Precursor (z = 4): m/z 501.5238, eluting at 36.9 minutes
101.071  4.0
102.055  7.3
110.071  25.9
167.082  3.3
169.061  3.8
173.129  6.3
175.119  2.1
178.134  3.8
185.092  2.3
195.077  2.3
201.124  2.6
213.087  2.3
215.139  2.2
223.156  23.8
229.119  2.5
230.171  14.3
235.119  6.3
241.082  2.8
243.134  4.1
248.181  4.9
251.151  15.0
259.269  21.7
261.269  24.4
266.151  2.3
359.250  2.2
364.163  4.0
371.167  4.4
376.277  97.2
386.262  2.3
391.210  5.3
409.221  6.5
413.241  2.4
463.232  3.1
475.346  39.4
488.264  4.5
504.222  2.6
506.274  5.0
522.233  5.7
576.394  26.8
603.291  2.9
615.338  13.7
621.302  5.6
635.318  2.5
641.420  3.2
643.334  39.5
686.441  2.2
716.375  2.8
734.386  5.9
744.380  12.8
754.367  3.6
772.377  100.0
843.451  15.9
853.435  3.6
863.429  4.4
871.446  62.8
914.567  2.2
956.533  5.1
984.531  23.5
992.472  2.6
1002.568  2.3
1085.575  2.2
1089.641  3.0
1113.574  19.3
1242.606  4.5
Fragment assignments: 101.071 = immonium Q, 102.055 = immonium E, 110.071 = immonium H, 173.129 = internal-TV-CO, 201.124 = internal-TV, 215.139 = internal-LE-CO, 223.156 = a2, 229.119 = internal-EV, 230.171 = whole tag, 235.119 = internal-PH, 243.134 = internal-LE, 251.151 = b2, 359.250 = y1-NH3, 364.163 = internal-PHE, 376.277 = y1, 391.210 = b4-H2O, 409.221 = b4, 463.232 = internal-PHEV, 475.346 = y2, 488.264 = b5-H2O, 506.274 = b5, 576.394 = y3, 615.338 = a6, 643.334 = b6, 686.441 = y4-H2O, 744.380 = a7, 754.367 = b7-H2O, 772.377 = b7, 843.451 = a8, 853.435 = b8-H2O, 871.446 = b8, 956.533 = a9, 984.531 = b9, 1085.575 = a10, 1113.574 = b10, 1242.606 = b11
Top hit: HIGTPHEVLEEGQTVK(+229.16)
Confidence: high
Also possible: none
PTMs: a TMT 6/10/11-plex tag on K16 | Molecular formula: C85[13C]4H144N23[15N]O28 | Error: -1.3 ppm | Matched intensity: 82% | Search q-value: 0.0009 | Protein: Small ribosomal subunit protein bS1 homolog (ypfD, P38494) | Residues: 309-324 | Species: Bacillus subtilis | Stretches of unproven order: H1-I2, G3-T4, G12-Q13

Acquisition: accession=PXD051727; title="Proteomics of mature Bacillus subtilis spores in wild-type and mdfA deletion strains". The sample analysed here came from Bacillus subtilis PY79. Conditions of this sample: strain: PY79; material: mature spores; extract: high pH reversed-phase peptide fraction; fraction: 1. The protease here was trypsin. These spectra were measured on Orbitrap Fusion.